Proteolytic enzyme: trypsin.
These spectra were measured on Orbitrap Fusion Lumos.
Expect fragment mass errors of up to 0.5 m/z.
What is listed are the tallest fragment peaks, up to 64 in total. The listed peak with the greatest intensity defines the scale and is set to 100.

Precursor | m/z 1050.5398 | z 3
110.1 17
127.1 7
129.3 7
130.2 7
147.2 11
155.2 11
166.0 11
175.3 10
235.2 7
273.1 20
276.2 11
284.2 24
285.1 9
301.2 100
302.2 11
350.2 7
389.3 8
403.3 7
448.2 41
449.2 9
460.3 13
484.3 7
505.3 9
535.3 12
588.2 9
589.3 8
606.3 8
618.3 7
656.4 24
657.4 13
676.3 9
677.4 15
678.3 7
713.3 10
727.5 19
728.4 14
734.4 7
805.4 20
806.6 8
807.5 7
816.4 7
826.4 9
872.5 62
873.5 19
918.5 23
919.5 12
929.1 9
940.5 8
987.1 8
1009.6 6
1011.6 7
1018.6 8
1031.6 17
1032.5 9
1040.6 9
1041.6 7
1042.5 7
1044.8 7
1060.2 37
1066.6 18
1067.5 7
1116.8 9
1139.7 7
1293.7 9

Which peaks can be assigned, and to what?
m/z 147.2: y1
m/z 276.2: y2
m/z 389.3: y3
m/z 460.3: y4
m/z 676.3: y6
m/z 872.5: y8
m/z 1009.6: y9
m/z 505.3: y9++
m/z 1066.6: y10
m/z 1293.7: y12
m/z 1011.6: y18++
m/z 1060.2: y19++
m/z 1116.8: y20++
m/z 301.2: b2
m/z 448.2: b3
m/z 535.3: b4
m/z 606.3: b5
m/z 677.4: b6
m/z 805.4: b7
m/z 403.3: b7++
m/z 918.5: b8
m/z 1031.6: b9
m/z 734.4: b13++
m/z 929.1: b16++
m/z 1042.5: b18++
m/z 1139.7: b20++
m/z 130.2: y1-NH3
m/z 588.2: b5-H2O
m/z 273.1: a2
m/z 1044.8: p-H2O+++
m/z 110.1: imm(H)
m/z 449.2: b3 iso1
m/z 678.3: b6 iso1
m/z 806.6: b7 iso1
m/z 873.5: y8 iso1
m/z 919.5: b8 iso1
m/z 1032.5: b9 iso1
m/z 1067.5: y10 iso1

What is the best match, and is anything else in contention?
YHFSAAQILPHDSYLINLGHPVSEALEK [almost certain]

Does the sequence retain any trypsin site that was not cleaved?
There are none.

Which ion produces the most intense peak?
m/z 301.2 is due to b2, that is, the first 2 residues (YH), charge 1+.

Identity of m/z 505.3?
Identity of m/z 505.3: y9++ - the last 9 residues (HPVSEALEK), charge 2+.